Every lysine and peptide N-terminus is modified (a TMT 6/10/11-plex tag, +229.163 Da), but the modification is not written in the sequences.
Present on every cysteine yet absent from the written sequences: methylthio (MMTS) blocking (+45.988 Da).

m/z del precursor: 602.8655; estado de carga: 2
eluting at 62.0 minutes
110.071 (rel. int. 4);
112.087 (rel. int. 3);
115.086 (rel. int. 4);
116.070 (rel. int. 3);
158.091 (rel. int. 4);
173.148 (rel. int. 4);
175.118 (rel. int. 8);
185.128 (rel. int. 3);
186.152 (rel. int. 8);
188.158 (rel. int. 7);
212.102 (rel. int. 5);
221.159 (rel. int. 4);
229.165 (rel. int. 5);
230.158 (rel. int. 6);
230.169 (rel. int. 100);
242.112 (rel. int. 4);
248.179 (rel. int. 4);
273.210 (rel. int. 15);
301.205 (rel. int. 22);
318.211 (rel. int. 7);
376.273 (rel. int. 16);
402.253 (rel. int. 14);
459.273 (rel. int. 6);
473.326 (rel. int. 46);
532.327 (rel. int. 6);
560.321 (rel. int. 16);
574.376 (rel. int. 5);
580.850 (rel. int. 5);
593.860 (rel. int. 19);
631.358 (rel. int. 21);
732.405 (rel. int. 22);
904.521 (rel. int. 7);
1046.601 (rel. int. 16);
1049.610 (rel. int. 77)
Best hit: ATGTATPK [99%]
Modifications: only the fixed ones
Calculated mass: 1203.7229 Da
Error: -5.3 ppm
Matched intensity: 64%
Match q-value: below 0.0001
Protein match: Histone H1.4 (H1-4, P15865)
Position in protein: 141-148
Neutral mass: 1203.716 Da
Order taken from the database: none
Annotation: [(376.273, "y1"), (473.326, "y2"), (574.376, "y3"), (904.521, "y7"), (301.205, "b1"), (402.253, "b2"), (459.273, "b3"), (560.321, "b4"), (631.358, "b5"), (732.405, "b6"), (273.210, "a1"), (532.327, "a4"), (593.860, "precursor-H2O^2+"), (230.169, "cleaved tag")]

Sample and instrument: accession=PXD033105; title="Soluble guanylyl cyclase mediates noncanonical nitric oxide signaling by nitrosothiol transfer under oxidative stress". Species in the dataset: Mus musculus and Rattus norvegicus. The proteins underwent trypsin digestion. Data acquired on Q Exactive HF.